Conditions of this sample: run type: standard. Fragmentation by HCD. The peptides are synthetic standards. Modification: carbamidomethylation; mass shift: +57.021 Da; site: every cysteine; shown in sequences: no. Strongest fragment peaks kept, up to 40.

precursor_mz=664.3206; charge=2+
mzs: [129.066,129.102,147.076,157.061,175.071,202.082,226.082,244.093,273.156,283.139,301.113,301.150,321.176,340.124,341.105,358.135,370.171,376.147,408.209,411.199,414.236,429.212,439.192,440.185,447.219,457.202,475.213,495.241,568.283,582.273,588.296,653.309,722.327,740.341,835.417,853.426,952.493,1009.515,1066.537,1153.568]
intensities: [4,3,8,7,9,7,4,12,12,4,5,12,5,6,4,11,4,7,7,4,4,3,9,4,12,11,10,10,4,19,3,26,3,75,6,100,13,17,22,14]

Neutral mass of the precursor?
It is 1326.627 Da, since (m/z − 1.00728) × 2 gives that value.

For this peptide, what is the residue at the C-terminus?
K, that is, lysine.

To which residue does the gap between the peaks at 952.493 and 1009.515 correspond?
Subtraction gives 57.022, which matches the residue mass of glycine (G) (57.021).

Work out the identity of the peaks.
129.102: y_1-H2O
147.076: a_2
157.061: b_2-H2O
175.071: b_2
202.082: internal SGG
244.093: b_3-H2O
301.113: b_4-H2O
301.150: internal SGGV
321.176: y_3
358.135: b_5-H2O
376.147: b_5
408.209: y_4
447.219: a_6
457.202: b_6-H2O
475.213: b_6
495.241: y_5
568.283: y_13-H2O++
582.273: y_6
588.296: b_7
653.309: y_7
722.327: y_8-H2O
740.341: y_8
835.417: y_9-H2O
853.426: y_9
952.493: y_10
1009.515: y_11
1066.537: y_12
1153.568: y_13

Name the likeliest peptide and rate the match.
SSSGGVLSASSSSSK
How sure: almost certain

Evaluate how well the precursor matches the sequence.
Error in ppm: +0.3 (calculated m/z 664.3204).

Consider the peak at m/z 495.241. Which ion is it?
m/z 495.241 corresponds to y_5, i.e. the last 5 residues (SSSSK), charge 1+.